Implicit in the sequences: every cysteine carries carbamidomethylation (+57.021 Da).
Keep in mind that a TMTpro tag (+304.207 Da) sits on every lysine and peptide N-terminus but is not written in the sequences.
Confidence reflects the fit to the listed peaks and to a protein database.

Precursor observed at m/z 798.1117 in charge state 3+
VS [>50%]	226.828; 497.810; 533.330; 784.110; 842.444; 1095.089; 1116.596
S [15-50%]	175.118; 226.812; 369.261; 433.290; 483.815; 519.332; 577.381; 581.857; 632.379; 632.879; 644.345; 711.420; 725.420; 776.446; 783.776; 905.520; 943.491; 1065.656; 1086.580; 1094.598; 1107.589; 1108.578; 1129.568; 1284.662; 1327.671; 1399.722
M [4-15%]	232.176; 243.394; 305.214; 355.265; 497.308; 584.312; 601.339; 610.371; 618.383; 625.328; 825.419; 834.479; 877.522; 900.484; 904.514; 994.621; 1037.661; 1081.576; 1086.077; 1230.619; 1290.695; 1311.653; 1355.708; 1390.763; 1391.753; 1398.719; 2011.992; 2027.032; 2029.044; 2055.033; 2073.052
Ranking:
1) KQEAPTWTPTPNTR(cit)R - 99%
Formula: C93[13C]14H172N26[15N]4O31
Calculated mass: 2391.3156 Da
Precursor mass error: -1.0 ppm
Share of listed intensity explained: 43%
Bonds covered: 10 of 14
Observed mass: 2391.313 Da
Labelled peaks:
175.118: y1 +R
644.345: y5
842.444: y7 +PT
943.491: y8 +T
1129.568: y9 +W
1230.619: y10 +T
1327.671: y11 +P
1398.719: y12 +A
369.261: b1^2 +K
433.290: b2^2 +Q
994.621: b3 +E
497.810: b3^2
1065.656: b4 +A
533.330: b4^2
581.857: b5^2 +P
632.379: b6^2 +T
725.420: b7^2 +W
825.419: y7-NH3
1037.661: a4
305.214: tag ion
632.879: b6^2 M+1

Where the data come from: The enzyme used for digestion was trypsin. These spectra were measured on Orbitrap Fusion Lumos.